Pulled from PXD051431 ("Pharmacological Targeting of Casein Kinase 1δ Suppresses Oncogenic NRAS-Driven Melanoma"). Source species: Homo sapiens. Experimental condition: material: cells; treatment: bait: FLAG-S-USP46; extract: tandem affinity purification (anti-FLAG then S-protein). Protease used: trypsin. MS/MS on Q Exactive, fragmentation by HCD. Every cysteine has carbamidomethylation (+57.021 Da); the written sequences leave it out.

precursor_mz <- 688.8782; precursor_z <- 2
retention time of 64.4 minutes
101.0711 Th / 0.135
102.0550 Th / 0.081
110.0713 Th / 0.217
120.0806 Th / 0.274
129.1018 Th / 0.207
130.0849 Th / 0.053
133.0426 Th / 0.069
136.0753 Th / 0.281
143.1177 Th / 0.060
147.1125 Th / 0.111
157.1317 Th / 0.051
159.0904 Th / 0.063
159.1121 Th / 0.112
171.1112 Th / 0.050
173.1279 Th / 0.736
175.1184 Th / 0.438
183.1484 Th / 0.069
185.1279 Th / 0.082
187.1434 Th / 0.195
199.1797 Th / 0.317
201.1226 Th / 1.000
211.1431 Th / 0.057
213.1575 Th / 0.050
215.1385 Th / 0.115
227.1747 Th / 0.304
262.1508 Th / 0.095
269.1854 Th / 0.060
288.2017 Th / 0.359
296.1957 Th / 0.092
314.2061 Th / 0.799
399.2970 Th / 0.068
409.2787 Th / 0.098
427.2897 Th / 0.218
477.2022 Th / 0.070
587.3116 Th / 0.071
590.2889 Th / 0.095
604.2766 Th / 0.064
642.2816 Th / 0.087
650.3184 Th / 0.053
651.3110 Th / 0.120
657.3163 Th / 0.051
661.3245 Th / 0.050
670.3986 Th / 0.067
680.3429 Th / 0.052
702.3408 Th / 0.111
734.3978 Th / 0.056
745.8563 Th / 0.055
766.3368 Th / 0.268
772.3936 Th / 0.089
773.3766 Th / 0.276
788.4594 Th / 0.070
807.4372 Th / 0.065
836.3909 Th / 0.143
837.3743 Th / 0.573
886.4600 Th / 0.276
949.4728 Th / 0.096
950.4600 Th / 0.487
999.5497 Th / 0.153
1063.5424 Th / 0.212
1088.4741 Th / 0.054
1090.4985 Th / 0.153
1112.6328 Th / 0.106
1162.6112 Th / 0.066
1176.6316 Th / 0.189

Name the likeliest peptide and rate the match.
TVLLLADQ(deam)M(ox)ISR
Confidence: high, 95%
Lower-ranked matches: -

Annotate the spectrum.
157.1317 int LA-CO
173.1279 a2
175.1184 y1
185.1279 int LA
199.1797 int LL-CO
201.1226 b2
213.1575 int VL
227.1747 int LL
262.1508 y2
296.1957 b3-H2O
314.2061 b3
399.2970 a4
409.2787 b4-H2O
427.2897 b4
477.2022 int Q(deam)M(ox)IS
587.3116 y5-CH4SO
651.3110 y5
702.3408 y6-CH4SO
766.3368 y6
773.3766 y7-CH4SO
837.3743 y7
886.4600 y8-CH4SO
950.4600 y8
999.5497 y9-CH4SO
1063.5424 y9
1112.6328 y10-CH4SO
1176.6316 y10

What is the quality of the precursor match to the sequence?
Theoretical m/z 688.8763; mass error +2.7 ppm.